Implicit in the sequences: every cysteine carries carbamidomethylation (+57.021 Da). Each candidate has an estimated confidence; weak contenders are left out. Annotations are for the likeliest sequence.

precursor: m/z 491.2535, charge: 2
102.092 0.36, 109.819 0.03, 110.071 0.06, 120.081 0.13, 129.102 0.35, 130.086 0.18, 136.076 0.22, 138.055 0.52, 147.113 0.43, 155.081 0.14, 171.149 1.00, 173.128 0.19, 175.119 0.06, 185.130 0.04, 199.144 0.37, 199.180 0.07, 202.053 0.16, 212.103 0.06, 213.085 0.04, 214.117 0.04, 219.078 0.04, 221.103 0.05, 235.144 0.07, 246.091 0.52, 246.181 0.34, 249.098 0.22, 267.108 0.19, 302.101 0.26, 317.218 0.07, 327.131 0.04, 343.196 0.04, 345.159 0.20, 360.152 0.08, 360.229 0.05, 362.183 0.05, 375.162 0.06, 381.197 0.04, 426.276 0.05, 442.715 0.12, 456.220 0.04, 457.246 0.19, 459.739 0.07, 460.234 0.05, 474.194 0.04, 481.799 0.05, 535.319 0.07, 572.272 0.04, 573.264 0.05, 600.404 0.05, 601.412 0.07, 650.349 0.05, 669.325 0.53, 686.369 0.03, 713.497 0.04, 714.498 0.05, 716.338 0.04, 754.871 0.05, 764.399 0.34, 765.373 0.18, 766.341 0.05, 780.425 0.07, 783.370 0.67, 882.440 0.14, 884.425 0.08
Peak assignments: 171.149 a2+, 783.370 y6+, 669.325 y5+, 147.113 y1+, 199.144 b2+, 129.102 y1-H2O+, 136.076 imm. Y, 457.246 y3+, 130.086 y1-NH3+, 882.440 y7+, 120.081 imm. F, 766.341 y6-NH3+, 572.272 y4+, 327.131 int NPD
Peptide call: VVNPDFYK, secure
Modifications: none
Calculated monoisotopic mass: 980.4967 Da
Mass error: -4.4 ppm
Cleavages seen: 6 of 7
From protein: Cytochrome ubiquinol oxidase subunit I (BSQ49_11275, A0A3Q8CAI1)
Protein positions: 209-216
Taxon: Liquorilactobacillus hordei
Measured neutral mass: 980.492 Da

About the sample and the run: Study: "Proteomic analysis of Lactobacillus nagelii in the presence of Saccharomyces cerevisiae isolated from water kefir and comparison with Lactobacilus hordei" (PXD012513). The sample: organism: Liquorilactobacillus hordei; strain: TMW 1.1822; material: whole culture cells; treatment: none (single culture); time: 10 hour; medium: water kefir medium. Proteins were subjected to digestion with trypsin. Spectra were acquired by HCD fragmentation; the instrument was Q Exactive HF.